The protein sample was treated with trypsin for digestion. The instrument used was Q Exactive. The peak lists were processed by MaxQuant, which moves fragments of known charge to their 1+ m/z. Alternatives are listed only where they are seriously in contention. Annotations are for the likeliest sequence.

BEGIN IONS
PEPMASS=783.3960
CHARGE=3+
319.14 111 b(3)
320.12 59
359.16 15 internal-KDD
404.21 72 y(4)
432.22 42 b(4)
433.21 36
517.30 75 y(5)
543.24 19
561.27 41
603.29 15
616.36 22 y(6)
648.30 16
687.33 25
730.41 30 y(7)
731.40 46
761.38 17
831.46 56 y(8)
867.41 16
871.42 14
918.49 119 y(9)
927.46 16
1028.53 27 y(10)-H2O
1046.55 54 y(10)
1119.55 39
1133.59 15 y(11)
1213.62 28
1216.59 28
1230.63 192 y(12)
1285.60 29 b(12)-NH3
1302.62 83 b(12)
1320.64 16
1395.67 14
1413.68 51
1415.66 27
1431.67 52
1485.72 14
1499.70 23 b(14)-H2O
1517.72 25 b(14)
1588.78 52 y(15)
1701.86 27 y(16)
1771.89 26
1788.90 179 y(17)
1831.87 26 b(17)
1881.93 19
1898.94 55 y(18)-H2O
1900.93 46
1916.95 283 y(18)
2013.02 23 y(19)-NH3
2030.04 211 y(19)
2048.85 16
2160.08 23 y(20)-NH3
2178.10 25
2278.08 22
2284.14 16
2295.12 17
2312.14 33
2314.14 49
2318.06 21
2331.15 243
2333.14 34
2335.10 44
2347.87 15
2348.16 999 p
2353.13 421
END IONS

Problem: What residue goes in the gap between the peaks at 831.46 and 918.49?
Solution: The gap comes to 87.03. The residue that fits is serine (S), residue mass 87.03.

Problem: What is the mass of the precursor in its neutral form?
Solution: That works out to 2347.166 Da: (m/z − 1.00728) × 3.

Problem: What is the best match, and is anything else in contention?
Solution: NGFIQSLKDDPSQSTNVLGEAK (confidence 99%)

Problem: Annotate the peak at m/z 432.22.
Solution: You are looking at b(4) at m/z 432.22, which corresponds to the first 4 residues (NGFI), charge 1+.

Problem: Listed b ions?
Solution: b3, b4, b12, b14 and b17.